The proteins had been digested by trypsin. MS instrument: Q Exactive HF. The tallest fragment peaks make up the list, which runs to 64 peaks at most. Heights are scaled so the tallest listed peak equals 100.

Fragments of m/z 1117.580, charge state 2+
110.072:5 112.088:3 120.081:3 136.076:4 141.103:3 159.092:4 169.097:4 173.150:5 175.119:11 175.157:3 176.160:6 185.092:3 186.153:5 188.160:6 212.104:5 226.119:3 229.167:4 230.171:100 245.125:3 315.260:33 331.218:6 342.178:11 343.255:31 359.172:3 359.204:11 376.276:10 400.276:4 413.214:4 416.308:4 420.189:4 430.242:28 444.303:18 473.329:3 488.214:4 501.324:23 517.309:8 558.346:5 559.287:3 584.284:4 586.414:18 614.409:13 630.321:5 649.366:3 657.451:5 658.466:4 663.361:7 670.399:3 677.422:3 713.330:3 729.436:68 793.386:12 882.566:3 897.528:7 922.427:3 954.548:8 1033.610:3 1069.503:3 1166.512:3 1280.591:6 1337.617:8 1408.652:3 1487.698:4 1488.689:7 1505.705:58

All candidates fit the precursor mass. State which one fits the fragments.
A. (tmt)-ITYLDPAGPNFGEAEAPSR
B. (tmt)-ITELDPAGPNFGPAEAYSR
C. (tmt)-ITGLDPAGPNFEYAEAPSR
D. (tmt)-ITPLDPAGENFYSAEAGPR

Option C. Per candidate, the matched b and y ions number 7 for A, 4 for B, 19 for C and 3 for D.

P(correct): 90%
What each peak is: {"112.088": "imm(R-17)", "120.081": "imm(F)", "136.076": "imm(Y)", "141.103": "internal PA-28", "169.097": "internal PA", "175.119": "y1", "185.092": "internal PS", "212.104": "internal PN", "226.119": "internal PAG", "230.171": "tag ion", "245.125": "y2-17", "315.260": "a1", "342.178": "y3-17", "343.255": "b1", "359.172": "internal PNF", "359.204": "y3", "413.214": "y4-17", "416.308": "a2", "430.242": "y4", "444.303": "b2", "473.329": "a3", "488.214": "internal PNFE", "501.324": "b3", "559.287": "y5", "584.284": "internal PAGPNF", "586.414": "a4", "614.409": "b4", "630.321": "y6", "729.436": "b5", "793.386": "y7", "897.528": "b7", "922.427": "y8", "954.548": "b8", "1069.503": "y9", "1166.512": "y10-17", "1280.591": "y11", "1337.617": "y12", "1408.652": "y13", "1487.698": "y14-18", "1488.689": "y14-17", "1505.705": "y14"}